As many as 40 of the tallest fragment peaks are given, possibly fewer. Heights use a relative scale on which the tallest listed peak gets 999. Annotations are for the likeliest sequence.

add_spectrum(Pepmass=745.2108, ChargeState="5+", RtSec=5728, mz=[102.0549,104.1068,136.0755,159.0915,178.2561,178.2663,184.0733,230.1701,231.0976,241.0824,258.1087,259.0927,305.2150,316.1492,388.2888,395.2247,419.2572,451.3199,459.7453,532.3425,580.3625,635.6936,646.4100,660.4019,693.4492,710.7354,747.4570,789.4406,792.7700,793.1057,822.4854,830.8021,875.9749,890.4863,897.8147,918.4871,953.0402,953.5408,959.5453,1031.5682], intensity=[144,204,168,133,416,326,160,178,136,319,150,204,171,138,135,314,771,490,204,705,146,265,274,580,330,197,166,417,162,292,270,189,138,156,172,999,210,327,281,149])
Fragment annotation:
  451.3199 y(1)
  580.3625 y(2)
  693.4492 y(3)
  822.4854 y(4)
  959.5453 y(5)
  953.0402 y(12)++
  635.6936 y(12)+++
  792.7700 y(16)+++
  897.8147 y(19)+++
  419.2572 b(1)
  532.3425 b(2)
  660.4019 b(3)
  789.4406 b(4)
  918.4871 b(5)
  1031.5682 b(6)
  890.4863 a(5)
  231.0976 internal TE
  241.0824 internal EE-H2O
  258.1087 internal QE
  259.0927 internal EE
  316.1492 internal ISD
  102.0549 imm. E
  305.2150 whole tag
  793.1057 y(16)+++ iso1
  953.5408 y(12)++ iso1
What it could be:
1. (tmtpro)-NLQEEISDLTEQLGEGGK(tmtpro)NVHELEK(tmtpro), 99%
Modified residues: a TMTpro tag on the N-terminus, a TMTpro tag on K18 and a TMTpro tag on K25 | Calculated mass: 3720.9992 Da | Mass error: +4.9 ppm | Explained intensity: 71% | Bonds covered: 13 of 24 | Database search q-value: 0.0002 | From protein: Myosin-6 (Myh6, Q02566) | Taxon: Mus musculus | Stretches of unproven order: S7-L9, T10-L13, G14-V20

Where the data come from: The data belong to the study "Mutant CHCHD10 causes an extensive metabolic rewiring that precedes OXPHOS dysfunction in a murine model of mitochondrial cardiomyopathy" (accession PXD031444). This sample is of Mus musculus origin. The enzyme used for digestion was trypsin. Precursors were fragmented using HCD; instrument: Orbitrap Fusion Lumos.